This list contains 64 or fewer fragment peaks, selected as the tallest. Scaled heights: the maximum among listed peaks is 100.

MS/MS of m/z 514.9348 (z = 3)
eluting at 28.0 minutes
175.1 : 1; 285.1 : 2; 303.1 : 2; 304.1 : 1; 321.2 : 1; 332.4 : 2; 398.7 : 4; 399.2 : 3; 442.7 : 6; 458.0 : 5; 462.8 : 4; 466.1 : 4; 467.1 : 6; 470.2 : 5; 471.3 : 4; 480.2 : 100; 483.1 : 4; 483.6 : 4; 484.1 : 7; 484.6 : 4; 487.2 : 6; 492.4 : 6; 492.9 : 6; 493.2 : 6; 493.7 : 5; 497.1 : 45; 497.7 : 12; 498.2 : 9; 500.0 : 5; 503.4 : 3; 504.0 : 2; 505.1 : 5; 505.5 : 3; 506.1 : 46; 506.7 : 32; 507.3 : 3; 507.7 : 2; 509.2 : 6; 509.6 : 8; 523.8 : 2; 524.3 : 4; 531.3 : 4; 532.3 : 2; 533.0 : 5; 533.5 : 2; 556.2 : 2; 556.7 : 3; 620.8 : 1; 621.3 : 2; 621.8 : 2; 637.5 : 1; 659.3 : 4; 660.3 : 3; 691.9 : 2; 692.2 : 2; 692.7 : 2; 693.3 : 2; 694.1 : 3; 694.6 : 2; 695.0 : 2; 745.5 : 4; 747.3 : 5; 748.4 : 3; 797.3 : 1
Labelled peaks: y(3) (303.1); b(7)-H2O^2+ (497.7); b(7)^2+ (506.7); y(5) (531.3); y(6) (659.3); b(5) (747.3); b(5) isotope (748.4)
Match: (tmtpro)-GQAGEHQVEGAR
Probability correct: 95%
Mods: a TMTpro tag on the N-terminus
Formula: C57[13C]7H104N20[15N]2O22
Calculated mass: 1541.7871 Da
Explained intensity: 14%
Bonds covered: 4 of 11
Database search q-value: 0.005
Source protein: Lipid carrier protein or keto acyl-CoA thiolase Ltp3 (KY5_7681, A0A291QLX6)
Location: 354-365
Taxon: Streptomyces formicae
Order not shown by the fragments: G1-E5, V8-E9, G10-R12

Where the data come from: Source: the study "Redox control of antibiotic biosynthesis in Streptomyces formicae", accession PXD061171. The sample originates from Streptomyces formicae. Recorded for this sample: material: whole-cell biomass; medium: SFM agar; time: 5 days growth. Proteolytic enzyme: trypsin. Precursors were fragmented using CID; instrument: Orbitrap Eclipse. Expect fragment mass errors of up to 0.5 m/z.